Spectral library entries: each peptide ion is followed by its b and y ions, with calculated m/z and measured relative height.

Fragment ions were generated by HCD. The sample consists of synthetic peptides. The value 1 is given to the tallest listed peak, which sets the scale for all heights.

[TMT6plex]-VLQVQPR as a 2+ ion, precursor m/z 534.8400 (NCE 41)
pico 175.119 intens. 0.61 "y1", pico 272.172 intens. 0.42 "y2", pico 314.182 intens. 0.01 "y5²⁺", pico 329.239 intens. 0.48 "b1", pico 400.230 intens. 0.07 "y3"
pico 442.323 intens. 0.42 "b2", pico 499.299 intens. 0.09 "y4", pico 570.381 intens. 1.00 "b3", pico 627.357 intens. 0.13 "y5", pico 669.450 intens. 0.39 "b4"
pico 740.441 intens. 0.39 "y6", pico 797.508 intens. 0.18 "b5"

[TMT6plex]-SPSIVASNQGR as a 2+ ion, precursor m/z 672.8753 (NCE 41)
pico 175.119 intens. 0.50 "y1", pico 232.140 intens. 0.12 "y2", pico 317.202 intens. 0.85 "b1", pico 360.199 intens. 0.12 "y3", pico 474.242 intens. 0.08 "y4"
pico 501.287 intens. 0.36 "b3", pico 561.274 intens. 0.16 "y5", pico 614.371 intens. 0.71 "b4", pico 632.311 intens. 0.27 "y6", pico 713.440 intens. 0.41 "b5"
pico 731.379 intens. 0.29 "y7", pico 784.477 intens. 0.22 "b6", pico 844.464 intens. 0.13 "y8", pico 871.509 intens. 0.10 "b7", pico 931.496 intens. 0.17 "y9"
pico 985.552 intens. 0.09 "b8", pico 1028.548 intens. 1.00 "y10", pico 1113.610 intens. 0.03 "b9"

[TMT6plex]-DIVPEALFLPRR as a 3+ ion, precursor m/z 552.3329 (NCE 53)
pico 175.119 intens. 0.38 "y1", pico 214.640 intens. 0.02 "y3²⁺", pico 271.182 intens. 0.03 "y4²⁺", pico 345.197 intens. 1.00 "b1", pico 428.273 intens. 0.05 "y3"
pico 458.281 intens. 0.67 "b2", pico 541.357 intens. 0.01 "y4", pico 557.350 intens. 0.48 "b3", pico 654.402 intens. 0.02 "b4", pico 688.425 intens. 0.01 "y5"
pico 783.445 intens. 0.07 "b5", pico 854.482 intens. 0.02 "b6"

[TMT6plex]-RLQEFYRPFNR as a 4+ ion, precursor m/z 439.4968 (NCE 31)
pico 175.119 intens. 0.24 "y1", pico 193.639 intens. 0.08 "b1²⁺", pico 267.145 intens. 0.17 "y4²⁺", pico 289.162 intens. 0.10 "y2", pico 314.211 intens. 0.03 "b3²⁺"
pico 333.843 intens. 0.02 "y7³⁺", pico 345.196 intens. 0.05 "y5²⁺", pico 378.732 intens. 0.25 "b4²⁺", pico 408.235 intens. 0.41 "b7³⁺", pico 426.727 intens. 0.26 "y6²⁺"
pico 436.230 intens. 0.17 "y3", pico 440.586 intens. 0.13 "b8³⁺", pico 452.266 intens. 0.36 "b5²⁺", pico 489.608 intens. 0.07 "b9³⁺", pico 499.355 intens. 0.11 "b2"
pico 500.262 intens. 0.41 "y7²⁺", pico 527.623 intens. 0.26 "b10³⁺", pico 533.283 intens. 1.00 "y4", pico 533.798 intens. 0.24 "b6²⁺", pico 564.783 intens. 0.31 "y8²⁺"
pico 628.812 intens. 0.09 "y9²⁺", pico 685.354 intens. 0.07 "y10²⁺", pico 756.457 intens. 0.02 "b4", pico 903.525 intens. 0.04 "b5"

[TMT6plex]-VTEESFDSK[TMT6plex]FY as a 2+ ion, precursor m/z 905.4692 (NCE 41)
pico 182.081 intens. 0.01 "y1", pico 329.239 intens. 1.00 "b1", pico 430.286 intens. 0.42 "b2", pico 559.329 intens. 0.47 "b3", pico 686.407 intens. 0.14 "y3"
pico 688.371 intens. 0.43 "b4", pico 741.398 intens. 0.04 "b9²⁺", pico 773.440 intens. 0.47 "y4", pico 775.404 intens. 0.25 "b5", pico 814.932 intens. 0.01 "b10²⁺"
pico 888.466 intens. 0.09 "y5", pico 922.472 intens. 0.06 "b6", pico 1035.535 intens. 0.06 "y6", pico 1037.499 intens. 0.41 "b7", pico 1122.567 intens. 0.08 "y7"
pico 1124.531 intens. 0.09 "b8", pico 1251.609 intens. 0.04 "y8", pico 1481.700 intens. 0.04 "y10"

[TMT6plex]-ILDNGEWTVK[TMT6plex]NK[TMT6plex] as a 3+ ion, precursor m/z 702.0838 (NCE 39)
pico 343.254 intens. 1.00 "b1", pico 376.276 intens. 0.69 "y1", pico 424.292 intens. 0.19 "y3²⁺", pico 456.338 intens. 0.19 "b2", pico 473.826 intens. 0.19 "y4²⁺"
pico 490.319 intens. 0.38 "y2", pico 524.350 intens. 0.19 "y5²⁺", pico 571.365 intens. 0.75 "b3", pico 617.390 intens. 0.31 "y6²⁺", pico 681.911 intens. 0.06 "y7²⁺"
pico 685.408 intens. 0.19 "b4", pico 710.422 intens. 0.12 "y8²⁺", pico 742.430 intens. 0.12 "b5", pico 767.443 intens. 0.44 "y9²⁺", pico 807.966 intens. 0.06 "b10²⁺"
pico 824.957 intens. 0.12 "y10²⁺", pico 847.577 intens. 0.19 "y3", pico 871.472 intens. 0.44 "b6", pico 881.499 intens. 0.31 "y11²⁺", pico 946.645 intens. 0.12 "y4"
pico 1047.693 intens. 0.12 "y5", pico 1158.599 intens. 0.06 "b8"

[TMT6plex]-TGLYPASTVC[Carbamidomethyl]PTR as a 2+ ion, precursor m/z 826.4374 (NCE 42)
pico 175.119 intens. 0.51 "y1", pico 276.167 intens. 0.02 "y2", pico 331.218 intens. 0.32 "b1", pico 373.219 intens. 0.27 "y3", pico 388.239 intens. 0.88 "b2"
pico 501.323 intens. 1.00 "b3", pico 533.250 intens. 0.14 "y4", pico 632.318 intens. 0.09 "y5", pico 664.387 intens. 0.87 "b4", pico 733.366 intens. 0.06 "y6"
pico 761.440 intens. 0.03 "b5", pico 820.398 intens. 0.07 "y7", pico 832.477 intens. 0.11 "b6", pico 891.435 intens. 0.07 "y8", pico 919.509 intens. 0.12 "b7"
pico 988.488 intens. 0.41 "y9", pico 1020.556 intens. 0.07 "b8", pico 1119.625 intens. 0.02 "b9", pico 1151.551 intens. 0.12 "y10", pico 1264.635 intens. 0.02 "y11"
pico 1321.657 intens. 0.09 "y12"

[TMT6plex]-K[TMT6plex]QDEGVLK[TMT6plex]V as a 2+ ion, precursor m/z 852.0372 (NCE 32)
pico 475.344 intens. 0.25 "y2", pico 587.428 intens. 0.25 "b1", pico 588.428 intens. 0.21 "y3", pico 614.869 intens. 0.03 "b7²⁺", pico 687.497 intens. 0.06 "y4"
pico 715.487 intens. 0.09 "b2", pico 744.518 intens. 0.16 "y5", pico 793.498 intens. 1.00 "b8²⁺", pico 830.514 intens. 0.56 "b3", pico 873.561 intens. 0.42 "y6"
pico 959.556 intens. 0.15 "b4", pico 988.588 intens. 0.09 "y7", pico 1016.578 intens. 0.07 "b5", pico 1115.646 intens. 0.13 "b6", pico 1116.646 intens. 0.19 "y8"
pico 1228.730 intens. 0.15 "b7"

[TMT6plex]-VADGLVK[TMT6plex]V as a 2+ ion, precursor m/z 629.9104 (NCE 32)
pico 329.239 intens. 0.57 "b1", pico 400.276 intens. 0.23 "b2", pico 475.344 intens. 0.25 "y2", pico 515.303 intens. 1.00 "b3", pico 571.371 intens. 0.52 "b7²⁺"
pico 572.324 intens. 0.08 "b4", pico 574.413 intens. 0.17 "y3", pico 685.408 intens. 0.16 "b5", pico 687.497 intens. 0.04 "y4", pico 744.518 intens. 0.67 "y5"
pico 784.477 intens. 0.14 "b6", pico 859.545 intens. 0.12 "y6", pico 930.582 intens. 0.31 "y7"

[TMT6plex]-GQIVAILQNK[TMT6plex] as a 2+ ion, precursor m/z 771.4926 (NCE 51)
pico 287.192 intens. 0.44 "b1", pico 376.276 intens. 0.08 "y1", pico 415.250 intens. 1.00 "b2", pico 490.319 intens. 0.06 "y2", pico 528.334 intens. 0.51 "b3"
pico 618.377 intens. 0.02 "y3", pico 627.403 intens. 0.36 "b4", pico 628.400 intens. 0.06 "y9²⁺", pico 698.440 intens. 0.19 "b5", pico 731.461 intens. 0.02 "y4"
pico 811.524 intens. 0.02 "b6"